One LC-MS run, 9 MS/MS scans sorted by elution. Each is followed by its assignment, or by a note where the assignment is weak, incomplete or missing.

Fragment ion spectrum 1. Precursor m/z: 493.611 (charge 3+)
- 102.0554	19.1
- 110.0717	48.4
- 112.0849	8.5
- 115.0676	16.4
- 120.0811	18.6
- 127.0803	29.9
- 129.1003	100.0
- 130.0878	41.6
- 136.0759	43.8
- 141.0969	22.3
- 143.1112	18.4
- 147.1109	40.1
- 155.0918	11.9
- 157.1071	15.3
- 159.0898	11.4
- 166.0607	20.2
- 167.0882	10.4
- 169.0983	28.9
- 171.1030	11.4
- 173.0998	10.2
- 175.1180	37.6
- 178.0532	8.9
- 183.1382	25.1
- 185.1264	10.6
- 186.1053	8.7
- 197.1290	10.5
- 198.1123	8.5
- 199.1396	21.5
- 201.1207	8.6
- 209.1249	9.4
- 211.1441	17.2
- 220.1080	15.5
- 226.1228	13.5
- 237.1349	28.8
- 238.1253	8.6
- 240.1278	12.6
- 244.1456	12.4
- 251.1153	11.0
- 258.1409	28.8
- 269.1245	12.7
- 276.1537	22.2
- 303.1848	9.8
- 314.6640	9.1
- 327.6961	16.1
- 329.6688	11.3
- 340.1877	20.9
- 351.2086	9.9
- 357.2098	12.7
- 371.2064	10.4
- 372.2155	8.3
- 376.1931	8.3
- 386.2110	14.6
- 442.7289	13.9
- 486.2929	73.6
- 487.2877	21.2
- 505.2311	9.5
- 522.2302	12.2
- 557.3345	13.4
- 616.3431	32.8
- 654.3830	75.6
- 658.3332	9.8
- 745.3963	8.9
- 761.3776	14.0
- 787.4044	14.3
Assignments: 115.0676 (y2-NH3^2); 157.1071 (y1-H2O); 175.1180 (y1); 197.1290 (b2); 442.7289 (y9^2); 616.3431 (y6); 787.4044 (y8)
Best hit: VPAPKTPGNPVSSAR picked at isotope +1
Probability: 65%
Could also be: other (confidence 35%)
Precursor neutral mass: 1477.811 Da (M+1 peak)

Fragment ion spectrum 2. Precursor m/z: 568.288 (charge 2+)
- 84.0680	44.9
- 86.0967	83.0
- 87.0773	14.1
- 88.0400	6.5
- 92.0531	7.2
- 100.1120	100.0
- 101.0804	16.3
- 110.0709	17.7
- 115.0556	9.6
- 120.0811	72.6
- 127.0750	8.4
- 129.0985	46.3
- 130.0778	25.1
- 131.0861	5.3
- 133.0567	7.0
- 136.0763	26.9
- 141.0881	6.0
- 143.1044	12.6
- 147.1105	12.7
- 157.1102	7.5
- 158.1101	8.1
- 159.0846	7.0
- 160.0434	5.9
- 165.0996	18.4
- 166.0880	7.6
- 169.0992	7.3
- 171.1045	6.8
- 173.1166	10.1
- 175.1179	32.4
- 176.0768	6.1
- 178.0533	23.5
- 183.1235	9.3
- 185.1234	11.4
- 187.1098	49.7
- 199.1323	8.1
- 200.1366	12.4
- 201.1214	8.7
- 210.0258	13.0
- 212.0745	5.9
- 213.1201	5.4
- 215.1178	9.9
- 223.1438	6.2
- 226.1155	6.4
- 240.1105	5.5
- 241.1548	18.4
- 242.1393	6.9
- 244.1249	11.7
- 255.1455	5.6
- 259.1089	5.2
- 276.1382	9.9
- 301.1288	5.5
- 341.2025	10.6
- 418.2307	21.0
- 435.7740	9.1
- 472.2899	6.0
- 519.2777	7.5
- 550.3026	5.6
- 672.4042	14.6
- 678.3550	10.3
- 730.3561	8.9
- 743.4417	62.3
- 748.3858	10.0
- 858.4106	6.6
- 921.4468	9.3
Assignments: 86.0967 (immonium L/I); 147.1105 (y1); 223.1438 (b2-H2O); 241.1548 (b2); 418.2307 (y4); 519.2777 (y5); 748.3858 (y7)
Best hit: [Formyl]-IVM[Oxidation]TQTPSSK
Probability: 40%
Could also be: other (confidence 60%)
Precursor neutral mass: 1134.561 Da

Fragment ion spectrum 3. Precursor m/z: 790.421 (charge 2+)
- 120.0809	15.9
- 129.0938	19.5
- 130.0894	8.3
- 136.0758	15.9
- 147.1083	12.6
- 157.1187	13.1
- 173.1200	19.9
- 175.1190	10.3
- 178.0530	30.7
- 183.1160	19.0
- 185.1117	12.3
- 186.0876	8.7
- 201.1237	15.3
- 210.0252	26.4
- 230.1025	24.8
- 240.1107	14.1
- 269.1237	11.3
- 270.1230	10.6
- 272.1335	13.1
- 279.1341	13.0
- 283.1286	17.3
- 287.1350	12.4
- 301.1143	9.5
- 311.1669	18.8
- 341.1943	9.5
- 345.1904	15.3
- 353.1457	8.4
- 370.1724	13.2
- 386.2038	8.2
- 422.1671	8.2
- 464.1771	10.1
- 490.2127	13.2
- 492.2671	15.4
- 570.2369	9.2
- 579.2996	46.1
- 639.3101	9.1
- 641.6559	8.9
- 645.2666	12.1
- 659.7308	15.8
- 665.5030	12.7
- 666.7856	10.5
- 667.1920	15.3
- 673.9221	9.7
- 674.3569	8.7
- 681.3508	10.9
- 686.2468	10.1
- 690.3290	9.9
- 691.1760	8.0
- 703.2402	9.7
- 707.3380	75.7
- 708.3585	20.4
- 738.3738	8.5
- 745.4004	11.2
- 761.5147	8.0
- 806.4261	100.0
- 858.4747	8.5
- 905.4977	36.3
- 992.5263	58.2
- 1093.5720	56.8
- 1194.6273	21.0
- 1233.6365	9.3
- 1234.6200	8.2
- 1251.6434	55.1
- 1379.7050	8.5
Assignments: 120.0809 (immonium F); 175.1190 (y1); 272.1335 (y2-NH3); 492.2671 (b10-NH3^2)
Best hit: VSQKISSRGGFSGNR
Probability: 25%
Could also be: KAINPHFPSVPSER picked at isotope +1 (confidence 15%); other (confidence 60%)
Precursor neutral mass: 1578.827 Da

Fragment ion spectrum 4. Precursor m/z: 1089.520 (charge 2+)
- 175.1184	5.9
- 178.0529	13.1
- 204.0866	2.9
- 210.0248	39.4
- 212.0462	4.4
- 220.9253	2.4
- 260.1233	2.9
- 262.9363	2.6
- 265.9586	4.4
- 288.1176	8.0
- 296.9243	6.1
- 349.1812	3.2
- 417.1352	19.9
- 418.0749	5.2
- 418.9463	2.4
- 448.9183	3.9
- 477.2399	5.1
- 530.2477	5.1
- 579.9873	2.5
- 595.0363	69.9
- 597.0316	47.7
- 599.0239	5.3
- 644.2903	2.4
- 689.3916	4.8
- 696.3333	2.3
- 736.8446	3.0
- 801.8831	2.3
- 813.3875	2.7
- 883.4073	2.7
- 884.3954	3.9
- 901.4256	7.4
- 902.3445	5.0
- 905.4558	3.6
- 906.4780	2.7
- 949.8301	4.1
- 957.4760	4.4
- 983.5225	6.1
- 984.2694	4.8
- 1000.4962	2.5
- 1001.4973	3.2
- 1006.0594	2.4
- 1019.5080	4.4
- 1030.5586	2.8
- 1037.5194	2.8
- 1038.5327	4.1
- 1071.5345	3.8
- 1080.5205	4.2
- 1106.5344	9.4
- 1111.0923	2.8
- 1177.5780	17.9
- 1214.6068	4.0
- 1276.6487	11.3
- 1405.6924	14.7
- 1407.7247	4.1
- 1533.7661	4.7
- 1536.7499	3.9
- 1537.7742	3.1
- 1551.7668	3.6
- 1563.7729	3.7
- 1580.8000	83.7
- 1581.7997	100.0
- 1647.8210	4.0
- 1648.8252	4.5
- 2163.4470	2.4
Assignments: nothing assigned
Best hit: no confident match
Precursor neutral mass: 2177.025 Da

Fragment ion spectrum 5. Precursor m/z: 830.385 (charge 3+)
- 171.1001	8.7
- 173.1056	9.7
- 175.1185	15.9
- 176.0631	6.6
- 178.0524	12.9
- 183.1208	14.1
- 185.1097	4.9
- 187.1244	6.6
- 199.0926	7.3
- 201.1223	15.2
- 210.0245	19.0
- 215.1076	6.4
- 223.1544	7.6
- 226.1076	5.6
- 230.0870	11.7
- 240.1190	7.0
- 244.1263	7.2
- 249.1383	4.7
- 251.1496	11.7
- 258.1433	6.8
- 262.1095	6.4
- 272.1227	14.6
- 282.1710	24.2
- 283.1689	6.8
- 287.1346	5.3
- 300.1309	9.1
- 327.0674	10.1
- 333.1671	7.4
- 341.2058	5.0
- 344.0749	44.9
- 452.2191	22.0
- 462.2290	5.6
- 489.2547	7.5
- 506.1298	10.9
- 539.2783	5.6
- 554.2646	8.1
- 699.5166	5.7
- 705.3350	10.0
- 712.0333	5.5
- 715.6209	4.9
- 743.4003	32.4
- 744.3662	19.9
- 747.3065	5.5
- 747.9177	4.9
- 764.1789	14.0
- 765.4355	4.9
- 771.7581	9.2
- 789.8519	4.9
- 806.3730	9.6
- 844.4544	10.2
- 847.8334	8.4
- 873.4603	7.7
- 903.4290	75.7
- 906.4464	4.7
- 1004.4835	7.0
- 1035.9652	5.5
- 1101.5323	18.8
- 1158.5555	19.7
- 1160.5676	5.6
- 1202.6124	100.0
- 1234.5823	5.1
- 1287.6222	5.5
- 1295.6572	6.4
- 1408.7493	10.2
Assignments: 175.1185 (y1); 287.1346 (b3); 462.2290 (y4); 743.4003 (y7); 747.3065 (b7); 844.4544 (y8); 1004.4835 (y9); 1101.5323 (y10); 1158.5555 (y11)
Best hit: SAQC[Carbamidomethyl]TAQPLSTGQGPC[Carbamidomethyl]TPALEASR picked at isotope +1
Probability: 55%
Could also be: SAQC[Carbamidomethyl]TAQPLSTGQ[Deamidated]GPC[Carbamidomethyl]TPALEASR (confidence 30%); other (confidence 15%)
Protein match: Serine/threonine-protein kinase WNK2 (Wnk2, Q3UH66) | Taxon: Mus musculus | Precursor neutral mass: 2488.133 Da (M+1 peak)

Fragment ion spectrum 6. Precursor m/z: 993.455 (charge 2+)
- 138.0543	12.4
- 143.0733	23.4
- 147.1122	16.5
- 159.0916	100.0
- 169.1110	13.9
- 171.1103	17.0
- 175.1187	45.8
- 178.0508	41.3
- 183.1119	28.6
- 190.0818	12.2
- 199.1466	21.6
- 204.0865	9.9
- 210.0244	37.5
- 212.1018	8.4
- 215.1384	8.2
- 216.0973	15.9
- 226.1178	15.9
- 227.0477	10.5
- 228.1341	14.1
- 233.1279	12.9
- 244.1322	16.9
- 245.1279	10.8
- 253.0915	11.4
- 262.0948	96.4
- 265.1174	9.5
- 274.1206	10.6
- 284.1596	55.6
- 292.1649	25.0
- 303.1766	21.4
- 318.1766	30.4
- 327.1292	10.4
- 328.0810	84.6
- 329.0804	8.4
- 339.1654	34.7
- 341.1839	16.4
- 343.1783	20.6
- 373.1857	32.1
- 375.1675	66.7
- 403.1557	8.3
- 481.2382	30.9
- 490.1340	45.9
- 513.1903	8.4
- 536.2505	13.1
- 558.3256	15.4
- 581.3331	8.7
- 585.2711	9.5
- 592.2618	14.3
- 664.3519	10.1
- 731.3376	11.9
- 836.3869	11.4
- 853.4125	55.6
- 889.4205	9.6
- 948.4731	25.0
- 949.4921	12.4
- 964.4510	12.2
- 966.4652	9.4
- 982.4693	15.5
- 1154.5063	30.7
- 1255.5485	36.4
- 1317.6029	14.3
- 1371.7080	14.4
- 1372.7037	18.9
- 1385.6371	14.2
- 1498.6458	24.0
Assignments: 318.1766 (y2); 373.1857 (internal-PFQ); 375.1675 (b3); 481.2382 (y3); 536.2505 (internal-PFQY); 585.2711 (b5-NH3); 592.2618 (y4-NH3); 731.3376 (b6); 836.3869 (y6-NH3); 853.4125 (y6); 889.4205 (b8); 964.4510 (y7-H2O); 982.4693 (y7); 1154.5063 (y9); 1255.5485 (y10); 1498.6458 (y12)
Best hit: TC[Carbamidomethyl]LLNETGDEPFQYK[Carbamidomethyl]N
Probability: 65%
Could also be: other (confidence 35%)
Precursor neutral mass: 1984.895 Da

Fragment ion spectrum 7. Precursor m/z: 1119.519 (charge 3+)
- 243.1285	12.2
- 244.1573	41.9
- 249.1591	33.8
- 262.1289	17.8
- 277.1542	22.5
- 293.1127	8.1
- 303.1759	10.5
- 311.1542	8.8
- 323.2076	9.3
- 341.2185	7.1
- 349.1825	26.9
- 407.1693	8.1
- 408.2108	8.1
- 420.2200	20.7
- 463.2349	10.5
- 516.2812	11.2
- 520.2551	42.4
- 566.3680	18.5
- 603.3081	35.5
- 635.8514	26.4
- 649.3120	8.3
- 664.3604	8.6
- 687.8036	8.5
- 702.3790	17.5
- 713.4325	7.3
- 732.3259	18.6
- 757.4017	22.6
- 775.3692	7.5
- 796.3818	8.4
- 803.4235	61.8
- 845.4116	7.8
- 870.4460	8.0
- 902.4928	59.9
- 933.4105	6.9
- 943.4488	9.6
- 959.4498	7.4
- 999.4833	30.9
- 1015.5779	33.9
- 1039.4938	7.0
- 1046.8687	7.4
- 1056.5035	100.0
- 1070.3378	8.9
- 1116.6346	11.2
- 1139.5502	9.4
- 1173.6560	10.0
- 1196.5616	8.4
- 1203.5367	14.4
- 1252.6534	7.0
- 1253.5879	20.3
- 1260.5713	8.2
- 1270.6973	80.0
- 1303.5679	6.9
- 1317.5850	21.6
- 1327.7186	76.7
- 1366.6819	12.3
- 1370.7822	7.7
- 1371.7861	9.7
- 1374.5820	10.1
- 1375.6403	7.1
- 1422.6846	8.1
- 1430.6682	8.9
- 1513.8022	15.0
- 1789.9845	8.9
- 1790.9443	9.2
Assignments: 303.1759 (y2); 687.8036 (b12^2); 732.3259 (y5); 845.4116 (y6); 933.4105 (b8); 959.4498 (y7); 1039.4938 (y8-NH3); 1056.5035 (y8); 1203.5367 (y9); 1253.5879 (y10-CH4SO); 1303.5679 (b11); 1317.5850 (y10); 1374.5820 (b12); 1430.6682 (y11)
Best hit: ADNNFNKEQQNAFYEILNM[Oxidation]PNLNE[Carbamidomethyl]EQR
Probability: 20%
Could also be: ADNNFNKEQQNAFYEILNM[Oxidation]PNLNEE[Carbamidomethyl]QR (confidence 20%); other (confidence 60%)
Precursor neutral mass: 3355.535 Da

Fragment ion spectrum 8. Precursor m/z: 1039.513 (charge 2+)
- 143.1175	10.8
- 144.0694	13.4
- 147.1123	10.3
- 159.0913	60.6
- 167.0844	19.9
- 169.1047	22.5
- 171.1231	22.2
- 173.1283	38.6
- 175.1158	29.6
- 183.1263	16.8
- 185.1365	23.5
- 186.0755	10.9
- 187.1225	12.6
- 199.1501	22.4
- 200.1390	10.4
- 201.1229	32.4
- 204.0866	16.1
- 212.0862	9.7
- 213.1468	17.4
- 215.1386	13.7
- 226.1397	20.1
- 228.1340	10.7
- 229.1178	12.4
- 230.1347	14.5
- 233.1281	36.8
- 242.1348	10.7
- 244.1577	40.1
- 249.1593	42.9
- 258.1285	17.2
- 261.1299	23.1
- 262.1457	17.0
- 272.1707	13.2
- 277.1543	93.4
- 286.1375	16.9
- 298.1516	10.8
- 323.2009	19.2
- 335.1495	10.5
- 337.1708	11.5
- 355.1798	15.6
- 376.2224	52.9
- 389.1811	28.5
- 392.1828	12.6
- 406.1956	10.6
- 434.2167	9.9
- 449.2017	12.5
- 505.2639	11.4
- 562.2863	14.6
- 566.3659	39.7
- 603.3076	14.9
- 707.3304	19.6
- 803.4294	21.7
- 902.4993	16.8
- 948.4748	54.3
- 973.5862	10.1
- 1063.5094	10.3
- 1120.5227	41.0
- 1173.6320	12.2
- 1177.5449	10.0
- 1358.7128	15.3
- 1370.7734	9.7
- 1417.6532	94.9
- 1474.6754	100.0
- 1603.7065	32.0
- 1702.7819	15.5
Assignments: 175.1158 (y1); 249.1593 (a2); 277.1543 (b2); 335.1495 (y2); 376.2224 (b3); 434.2167 (y3); 707.3304 (y5); 948.4748 (y8); 1063.5094 (y9); 1120.5227 (y10); 1417.6532 (y13); 1603.7065 (y14); 1702.7819 (y15)
Best hit: YLVVE[Carbamidomethyl]PAEGDGALC[Carbamidomethyl]LVC[Carbamidomethyl]R
Probability: 35%
Could also be: YLVVEPAE[Carbamidomethyl]GDGALC[Carbamidomethyl]LVC[Carbamidomethyl]R (confidence 35%); other (confidence 30%)
Precursor neutral mass: 2077.011 Da

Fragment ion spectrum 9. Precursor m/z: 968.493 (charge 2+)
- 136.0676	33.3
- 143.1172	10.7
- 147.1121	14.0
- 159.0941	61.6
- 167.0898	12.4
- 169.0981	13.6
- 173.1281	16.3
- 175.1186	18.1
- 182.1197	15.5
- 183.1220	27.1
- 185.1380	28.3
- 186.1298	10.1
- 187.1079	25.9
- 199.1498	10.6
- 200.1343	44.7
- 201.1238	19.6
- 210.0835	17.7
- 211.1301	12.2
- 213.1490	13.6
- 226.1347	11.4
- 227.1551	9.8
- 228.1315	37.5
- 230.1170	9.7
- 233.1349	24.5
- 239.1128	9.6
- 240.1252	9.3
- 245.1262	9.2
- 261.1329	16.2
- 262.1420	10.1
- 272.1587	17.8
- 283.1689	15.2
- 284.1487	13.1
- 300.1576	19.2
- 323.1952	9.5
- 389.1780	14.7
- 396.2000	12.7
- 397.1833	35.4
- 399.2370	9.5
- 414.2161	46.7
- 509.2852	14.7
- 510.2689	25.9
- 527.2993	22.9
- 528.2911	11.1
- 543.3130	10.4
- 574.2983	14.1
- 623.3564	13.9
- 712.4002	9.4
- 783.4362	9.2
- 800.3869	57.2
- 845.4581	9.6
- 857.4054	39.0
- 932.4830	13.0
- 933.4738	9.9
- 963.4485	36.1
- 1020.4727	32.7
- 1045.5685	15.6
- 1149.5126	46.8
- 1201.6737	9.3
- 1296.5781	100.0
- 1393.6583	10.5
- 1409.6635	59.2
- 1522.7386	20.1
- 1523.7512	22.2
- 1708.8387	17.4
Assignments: 159.0941 (immonium W); 169.0981 (internal-PA); 175.1186 (y1); 228.1315 (b2); 396.2000 (b3-H2O); 397.1833 (b3-NH3); 399.2370 (internal-VWL); 414.2161 (b3); 509.2852 (b4-H2O); 510.2689 (b4-NH3); 527.2993 (b4); 574.2983 (y6); 623.3564 (b5-NH3); 800.3869 (y8); 963.4485 (y9); 1149.5126 (y10); 1296.5781 (y11); 1409.6635 (y12); 1522.7386 (y13); 1523.7512 (y13+i); 1708.8387 (y14)
Best hit: QVWLLFE[Carbamidomethyl]YPESSGPAR
Probability: 60%
Could also be: QVWLLFEYPE[Carbamidomethyl]SSGPAR (confidence 15%); other (confidence 25%)
Precursor neutral mass: 1934.971 Da

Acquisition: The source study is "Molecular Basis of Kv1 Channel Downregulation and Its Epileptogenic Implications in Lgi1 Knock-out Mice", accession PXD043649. The sample is from Mus musculus. Sample details: extract: anti-Kv1.2 immunoprecipitate (CHAPS-solubilised). The enzyme used for digestion was trypsin. Spectra were acquired on Q Exactive.